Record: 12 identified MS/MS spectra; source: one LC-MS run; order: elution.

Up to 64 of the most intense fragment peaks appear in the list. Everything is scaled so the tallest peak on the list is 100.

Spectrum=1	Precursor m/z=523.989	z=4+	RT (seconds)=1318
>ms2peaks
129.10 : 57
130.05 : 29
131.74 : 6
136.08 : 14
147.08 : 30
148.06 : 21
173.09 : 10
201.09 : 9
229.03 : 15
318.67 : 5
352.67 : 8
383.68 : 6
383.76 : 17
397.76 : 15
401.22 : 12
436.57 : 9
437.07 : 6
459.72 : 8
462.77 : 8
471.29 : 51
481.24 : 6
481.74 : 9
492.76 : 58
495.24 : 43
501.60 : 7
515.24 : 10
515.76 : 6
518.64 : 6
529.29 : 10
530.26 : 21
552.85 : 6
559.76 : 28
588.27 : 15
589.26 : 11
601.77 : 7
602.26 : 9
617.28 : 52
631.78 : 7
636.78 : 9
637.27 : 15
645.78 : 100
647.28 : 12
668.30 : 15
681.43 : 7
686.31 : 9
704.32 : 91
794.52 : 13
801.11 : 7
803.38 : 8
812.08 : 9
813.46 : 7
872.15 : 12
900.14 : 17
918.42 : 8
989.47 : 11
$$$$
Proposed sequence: KEDRSASSGAEGDVSSEREP 90%
Elemental formula: C81H133N27O38
Protein: D-aminoacyl-tRNA deacylase 1 (DTD1, Q8TEA8)
Fragment ions: 401.22: y3, 530.26: y4, 617.28: y5, 704.32: y6, 352.67: y6++, 803.38: y7, 918.42: b9, 459.72: b9++, 989.47: b10, 495.24: b10++, 559.76: b11++, 588.27: b12++, 645.78: b13++, 686.31: y6-H2O, 636.78: b13-H2O++, 637.27: b13-NH3++, 173.09: internal AE-CO, 201.09: internal AE

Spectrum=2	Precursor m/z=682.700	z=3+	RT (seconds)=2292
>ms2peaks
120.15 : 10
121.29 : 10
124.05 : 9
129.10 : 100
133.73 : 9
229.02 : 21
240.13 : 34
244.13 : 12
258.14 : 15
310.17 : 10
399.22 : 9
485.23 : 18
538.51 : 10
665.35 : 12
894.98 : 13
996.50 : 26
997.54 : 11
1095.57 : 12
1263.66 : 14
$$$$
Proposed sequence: KEPAKTQPAVATAATAAEKY 90%
Elemental formula: C90H148N24O30
Protein: Methyl-CpG-binding protein 2 (MECP2, P51608)
Fragment ions: 310.17: y2, 996.50: y10, 1095.57: y11, 1263.66: y13, 894.98: y18++, 258.14: b2, 240.13: b2-H2O, 244.13: internal ATA

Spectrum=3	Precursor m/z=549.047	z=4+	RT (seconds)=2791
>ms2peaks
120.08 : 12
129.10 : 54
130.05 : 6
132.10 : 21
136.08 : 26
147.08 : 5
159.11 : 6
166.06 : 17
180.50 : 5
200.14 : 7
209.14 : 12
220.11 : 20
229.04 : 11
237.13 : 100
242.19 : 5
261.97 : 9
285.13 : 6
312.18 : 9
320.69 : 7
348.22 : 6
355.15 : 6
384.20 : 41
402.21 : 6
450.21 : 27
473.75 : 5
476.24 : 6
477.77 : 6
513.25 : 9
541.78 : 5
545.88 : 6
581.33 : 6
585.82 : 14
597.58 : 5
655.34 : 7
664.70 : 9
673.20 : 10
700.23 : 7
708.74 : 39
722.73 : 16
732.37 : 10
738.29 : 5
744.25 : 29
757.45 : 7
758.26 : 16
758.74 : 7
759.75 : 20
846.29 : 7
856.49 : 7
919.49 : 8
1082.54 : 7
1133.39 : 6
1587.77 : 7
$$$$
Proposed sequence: KKTGQPMINLYTDRETGKL 90%
Elemental formula: C95H161N27O30S
Protein: RNA-binding protein FUS (FUS, P35637)
Fragment ions: 132.10: y1, 159.11: y3++, 919.49: y8, 1082.54: y9, 541.78: y9++, 655.34: y11++, 129.10: b2++, 320.69: b6++, 242.19: y2-H2O, 312.18: b6-NH3++, 136.08: Y immonium

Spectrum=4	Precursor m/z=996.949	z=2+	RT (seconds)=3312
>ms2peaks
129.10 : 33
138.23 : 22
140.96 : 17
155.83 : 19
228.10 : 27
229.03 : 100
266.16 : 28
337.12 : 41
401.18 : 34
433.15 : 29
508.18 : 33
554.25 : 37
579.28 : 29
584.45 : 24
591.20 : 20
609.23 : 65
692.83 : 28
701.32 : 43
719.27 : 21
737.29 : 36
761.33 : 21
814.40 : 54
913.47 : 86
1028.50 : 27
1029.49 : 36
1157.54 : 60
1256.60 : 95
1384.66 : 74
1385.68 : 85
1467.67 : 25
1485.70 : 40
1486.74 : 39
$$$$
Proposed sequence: KHGC[+57.0215]AFLVDEVQTGGGC[+57.0215]TG 99%
Elemental formula: C82H129N25O29S2
Protein: 4-aminobutyrate aminotransferase, mitochondrial (ABAT, P80404)
Fragment ions: 337.12: y3, 508.18: y6, 609.23: y7, 737.29: y8, 266.16: b2, 554.25: b5, 701.32: b6, 814.40: b7, 913.47: b8, 1028.50: b9, 1157.54: b10, 579.28: b10++, 1256.60: b11, 1384.66: b12, 692.83: b12++, 1485.70: b13, 433.15: y5-H2O, 719.27: y8-H2O

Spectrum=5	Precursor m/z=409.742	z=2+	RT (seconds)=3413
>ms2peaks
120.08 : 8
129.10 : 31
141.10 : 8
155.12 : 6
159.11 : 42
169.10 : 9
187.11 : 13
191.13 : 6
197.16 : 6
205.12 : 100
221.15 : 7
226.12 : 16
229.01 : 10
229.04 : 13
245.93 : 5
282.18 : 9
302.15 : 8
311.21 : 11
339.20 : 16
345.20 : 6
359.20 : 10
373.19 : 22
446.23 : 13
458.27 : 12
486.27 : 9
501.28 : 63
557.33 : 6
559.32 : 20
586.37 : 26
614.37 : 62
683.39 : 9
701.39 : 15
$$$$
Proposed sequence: KFGPALSV 90%
Elemental formula: C39H63N9O10
Fragment ions: 205.12: y2, 501.28: b5, 614.37: b6, 701.39: b7, 187.11: y2-H2O, 683.39: b7-H2O, 586.37: a6, 141.10: internal PA-CO, 169.10: internal PA, 226.12: internal GPA, 282.18: internal PAL, 302.15: internal FGP, 339.20: internal GPAL, 373.19: internal FGPA, 120.08: F immonium

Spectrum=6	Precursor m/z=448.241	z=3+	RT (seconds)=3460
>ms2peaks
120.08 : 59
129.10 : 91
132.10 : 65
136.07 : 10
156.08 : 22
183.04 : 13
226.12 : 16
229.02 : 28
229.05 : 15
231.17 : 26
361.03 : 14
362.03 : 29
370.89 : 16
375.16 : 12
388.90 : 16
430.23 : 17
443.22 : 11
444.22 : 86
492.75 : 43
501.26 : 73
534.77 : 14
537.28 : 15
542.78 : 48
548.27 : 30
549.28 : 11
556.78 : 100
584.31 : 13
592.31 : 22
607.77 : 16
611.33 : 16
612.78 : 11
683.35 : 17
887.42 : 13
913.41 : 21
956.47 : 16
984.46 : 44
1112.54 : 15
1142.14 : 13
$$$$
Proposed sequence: KADDGRPFPQVI 90%
Elemental formula: C60H95N17O18
Protein: Fructose-bisphosphate aldolase A (ALDOA, P04075)
Fragment ions: 132.10: y1, 231.17: y2, 444.22: b8++, 492.75: b9++, 1112.54: b10, 556.78: b10++, 548.27: b10-NH3++, 120.08: F immonium

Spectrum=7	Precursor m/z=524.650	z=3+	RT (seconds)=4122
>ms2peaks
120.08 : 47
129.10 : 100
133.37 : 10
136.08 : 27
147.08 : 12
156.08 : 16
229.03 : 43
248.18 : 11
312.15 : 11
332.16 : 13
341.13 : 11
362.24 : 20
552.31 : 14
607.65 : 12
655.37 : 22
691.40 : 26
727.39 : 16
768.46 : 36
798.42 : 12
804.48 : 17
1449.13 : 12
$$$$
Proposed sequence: KLQVDALIDTIKKS 90%
Elemental formula: C70H126N18O22
Protein: Unconventional myosin-XVIIIa (MYO18A, Q92614)
Fragment ions: 362.24: y3, 691.40: y6, 804.48: y7, 655.37: b6, 768.46: b7

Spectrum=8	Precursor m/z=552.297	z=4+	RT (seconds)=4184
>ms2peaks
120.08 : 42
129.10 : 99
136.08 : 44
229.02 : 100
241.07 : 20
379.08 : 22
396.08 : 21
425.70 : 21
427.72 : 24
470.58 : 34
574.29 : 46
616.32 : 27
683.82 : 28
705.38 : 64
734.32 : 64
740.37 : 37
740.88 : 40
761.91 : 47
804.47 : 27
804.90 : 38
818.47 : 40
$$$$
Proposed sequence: KKDLLEIDRFTIC[+57.0215]GNRID 90%
Elemental formula: C95H160N28O30S
Protein: Transmembrane anterior posterior transformation protein 1 homolog (TAPT1, Q6NXT6)
Fragment ions: 574.29: y5, 734.32: y6, 683.82: y11++, 740.37: y12++, 804.90: y13++, 129.10: b2++, 120.08: F immonium, 740.88: y12++ 13C

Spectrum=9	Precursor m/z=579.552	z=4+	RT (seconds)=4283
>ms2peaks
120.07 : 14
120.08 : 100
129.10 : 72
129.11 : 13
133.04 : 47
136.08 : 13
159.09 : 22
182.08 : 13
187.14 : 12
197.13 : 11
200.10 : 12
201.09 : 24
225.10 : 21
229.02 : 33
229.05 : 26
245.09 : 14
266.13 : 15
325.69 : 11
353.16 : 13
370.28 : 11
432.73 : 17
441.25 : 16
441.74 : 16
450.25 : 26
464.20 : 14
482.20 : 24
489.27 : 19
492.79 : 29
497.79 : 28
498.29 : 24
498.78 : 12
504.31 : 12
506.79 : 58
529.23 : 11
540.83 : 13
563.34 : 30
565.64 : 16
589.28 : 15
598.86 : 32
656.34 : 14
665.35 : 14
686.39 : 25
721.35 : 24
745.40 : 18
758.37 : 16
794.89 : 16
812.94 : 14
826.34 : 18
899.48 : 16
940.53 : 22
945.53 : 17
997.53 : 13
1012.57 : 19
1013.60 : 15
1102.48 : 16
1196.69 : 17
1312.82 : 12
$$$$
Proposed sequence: KKIDGQQTIIAC[+57.0215]IESHQFQA 90%
Elemental formula: C100H163N29O32S
Protein: F-actin-capping protein subunit alpha-2 (CAPZA2, P47755)
Fragment ions: 129.10: b2++, 370.28: b3, 899.48: b8, 450.25: b8++, 1012.57: b9, 506.79: b9++, 563.34: b10++, 1196.69: b11, 598.86: b11++, 200.10: y2-H2O, 201.09: y2-NH3, 1102.48: y9-NH3, 441.25: b8-H2O++, 441.74: b8-NH3++, 497.79: b9-H2O++, 498.29: b9-NH3++, 225.10: internal SH, 266.13: internal HQ, 353.16: internal SHQ, 482.20: internal ESHQ, 120.08: F immonium, 133.04: C(cam) immonium

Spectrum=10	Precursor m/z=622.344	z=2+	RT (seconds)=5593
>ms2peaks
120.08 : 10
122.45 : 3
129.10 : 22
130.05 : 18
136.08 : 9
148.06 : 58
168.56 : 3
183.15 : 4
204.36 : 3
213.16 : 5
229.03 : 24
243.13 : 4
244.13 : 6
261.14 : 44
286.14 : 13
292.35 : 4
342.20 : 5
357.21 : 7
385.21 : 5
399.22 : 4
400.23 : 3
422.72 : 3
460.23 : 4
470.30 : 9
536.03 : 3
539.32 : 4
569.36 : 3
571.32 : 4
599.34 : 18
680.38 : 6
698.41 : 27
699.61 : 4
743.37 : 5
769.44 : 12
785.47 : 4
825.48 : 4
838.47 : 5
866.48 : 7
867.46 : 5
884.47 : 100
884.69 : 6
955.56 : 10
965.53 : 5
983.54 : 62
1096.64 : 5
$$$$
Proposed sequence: KDLLEVADVLE 99%
Elemental formula: C55H94N12O20
Protein: GrpE protein homolog 1, mitochondrial (GRPEL1, Q9HAV7)
Fragment ions: 148.06: y1, 261.14: y2, 244.13: b2, 357.21: b3, 470.30: b4, 599.34: b5, 698.41: b6, 769.44: b7, 884.47: b8, 983.54: b9, 130.05: y1-H2O, 243.13: y2-H2O, 342.20: y3-H2O, 965.53: b9-H2O, 213.16: internal VL, 286.14: internal VAD

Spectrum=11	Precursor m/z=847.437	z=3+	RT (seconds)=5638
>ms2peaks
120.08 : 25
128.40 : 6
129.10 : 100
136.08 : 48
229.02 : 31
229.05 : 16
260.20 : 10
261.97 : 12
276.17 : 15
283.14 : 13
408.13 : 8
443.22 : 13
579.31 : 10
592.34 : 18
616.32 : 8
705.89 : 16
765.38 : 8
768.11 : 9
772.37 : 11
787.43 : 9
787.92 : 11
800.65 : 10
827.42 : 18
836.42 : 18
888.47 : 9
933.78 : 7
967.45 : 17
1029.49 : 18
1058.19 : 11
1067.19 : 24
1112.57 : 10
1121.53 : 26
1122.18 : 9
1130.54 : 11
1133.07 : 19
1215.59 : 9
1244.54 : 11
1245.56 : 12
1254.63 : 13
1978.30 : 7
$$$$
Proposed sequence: KFPNRLNLEAINYMAADGDFKI 90%
Elemental formula: C115H178N30O33S
Protein: Galectin-1 (LGALS1, P09382)
Fragment ions: 260.20: y2, 579.31: y5, 765.38: y7, 836.42: y8, 967.45: y9, 1130.54: y10, 1244.54: y11, 1133.07: y20++, 276.17: b2, 592.34: b10++, 705.89: b12++, 787.43: b13++, 888.47: b15++, 120.08: F immonium, 136.08: Y immonium

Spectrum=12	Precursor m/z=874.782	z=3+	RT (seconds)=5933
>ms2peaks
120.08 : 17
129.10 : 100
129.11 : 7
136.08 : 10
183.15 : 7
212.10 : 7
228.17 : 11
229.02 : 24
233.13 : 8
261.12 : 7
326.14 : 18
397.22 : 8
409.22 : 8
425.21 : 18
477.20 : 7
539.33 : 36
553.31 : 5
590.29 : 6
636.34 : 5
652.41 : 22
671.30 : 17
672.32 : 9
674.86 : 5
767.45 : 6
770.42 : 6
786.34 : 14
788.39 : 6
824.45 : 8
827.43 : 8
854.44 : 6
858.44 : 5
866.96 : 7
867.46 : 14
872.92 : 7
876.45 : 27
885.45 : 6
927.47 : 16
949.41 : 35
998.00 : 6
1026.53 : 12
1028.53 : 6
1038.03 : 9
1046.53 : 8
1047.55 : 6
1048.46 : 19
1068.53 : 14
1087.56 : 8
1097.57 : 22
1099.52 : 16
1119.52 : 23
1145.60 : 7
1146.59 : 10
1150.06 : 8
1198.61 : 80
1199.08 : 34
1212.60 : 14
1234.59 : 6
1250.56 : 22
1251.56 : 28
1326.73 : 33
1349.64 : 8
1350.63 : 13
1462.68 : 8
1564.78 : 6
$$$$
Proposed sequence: KVPYSELGGKTLVMAVYDFDRFS 90%
Elemental formula: C121H184N28O35S
Protein: Synaptotagmin-1 (SYT1, P21579)
Fragment ions: 409.22: y3, 671.30: y5, 786.34: y6, 949.41: y7, 1048.46: y8, 1119.52: y9, 1250.56: y10, 1349.64: y11, 1462.68: y12, 228.17: b2, 477.20: internal PYSE, 120.08: F immonium, 129.11: R immonium, 136.08: Y immonium, 1251.56: y10 13C, 1350.63: y11 13C

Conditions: This sample is of Homo sapiens origin. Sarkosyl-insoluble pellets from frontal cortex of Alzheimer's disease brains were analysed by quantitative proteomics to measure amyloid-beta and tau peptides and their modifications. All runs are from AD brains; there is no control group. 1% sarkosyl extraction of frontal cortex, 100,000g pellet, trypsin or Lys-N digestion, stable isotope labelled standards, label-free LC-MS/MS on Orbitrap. Sample details: material: frontal cortex; clinical group: Alzheimer's disease. Proteins were subjected to digestion with Lys-N. Mass spectrometer Orbitrap Eclipse, fragmentation HCD.